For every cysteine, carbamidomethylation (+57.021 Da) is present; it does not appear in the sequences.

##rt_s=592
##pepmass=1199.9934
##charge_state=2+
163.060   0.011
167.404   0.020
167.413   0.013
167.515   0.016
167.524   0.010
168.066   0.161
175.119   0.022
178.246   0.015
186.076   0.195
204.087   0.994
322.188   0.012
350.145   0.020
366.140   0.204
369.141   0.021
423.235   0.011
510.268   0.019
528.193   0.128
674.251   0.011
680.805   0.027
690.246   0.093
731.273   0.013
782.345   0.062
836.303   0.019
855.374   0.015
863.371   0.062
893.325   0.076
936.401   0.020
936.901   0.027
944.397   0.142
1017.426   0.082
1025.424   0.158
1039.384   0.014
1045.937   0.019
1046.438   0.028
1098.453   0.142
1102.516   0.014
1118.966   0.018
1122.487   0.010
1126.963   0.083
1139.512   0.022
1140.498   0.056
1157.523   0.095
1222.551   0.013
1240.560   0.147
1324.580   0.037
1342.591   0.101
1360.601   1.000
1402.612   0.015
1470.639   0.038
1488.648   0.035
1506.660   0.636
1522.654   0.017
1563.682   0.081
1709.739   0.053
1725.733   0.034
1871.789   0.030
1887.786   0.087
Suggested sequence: EEQFN(HexNAc3Hex3Fuc1)STFR - fairly high
Mods: an N-glycan of composition HexNAc3Hex3Fuc1 on N5
Elemental formula: C98H151N17O52
Calculated monoisotopic mass: 2397.9694 Da
Mass error: +1.2 ppm
Explained intensity: 77%
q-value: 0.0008
Source protein: Immunoglobulin heavy constant gamma 2 (IGHG2, P01859)
Taxon: Homo sapiens
Neutral mass: 2397.972 Da
Ion assignments:
ox HexNAc-2H2O 168.066
y1 175.119
ox HexNAc-H2O 186.076
ox HexNAc 204.087
y2 322.188
ox HexHexNAc 366.140
b3-H2O 369.141
y3 423.235
y4 510.268
ox Hex2HexNAc 528.193
Y1²⁺ 680.805
Y2²⁺ 782.345
Y2+Fuc²⁺ 855.374
Y3²⁺ 863.371
Y4²⁺ 944.397
Y5²⁺ 1025.424
Y0 1157.523
Y1 1360.601
Y1+Fuc 1506.660
Y2 1563.682
Y2+Fuc 1709.739
Y3 1725.733
Y4 1887.786

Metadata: Origin (species): Homo sapiens. Conditions of this sample: material: blood plasma IgG; clinical group: healthy control. enzyme=trypsin. Mass spectrometer: Orbitrap Fusion Lumos. Fragmentation method: HCD.